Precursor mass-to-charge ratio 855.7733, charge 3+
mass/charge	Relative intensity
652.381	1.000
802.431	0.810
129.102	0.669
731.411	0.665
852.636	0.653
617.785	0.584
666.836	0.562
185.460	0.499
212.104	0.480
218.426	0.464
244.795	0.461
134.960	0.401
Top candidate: KWAEGEFRDDPQLDLIPSLHAK (tentative)
Observed mass: 2564.298 Da
Fragment annotation:
129.102 y1-H2O+
617.785 b10++
652.381 y6+

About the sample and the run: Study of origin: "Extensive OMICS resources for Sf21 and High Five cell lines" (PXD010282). Species in the dataset: Spodoptera frugiperda and Trichoplusia ni. Experimental condition: strain: High Five; material: cells; extract: tryptic peptides, high pH reversed-phase prefractionated; method: MaxQuant Andromeda peak list, HCD FTMS. enzyme=trypsin. Note that fragments of known charge are reported as if singly charged.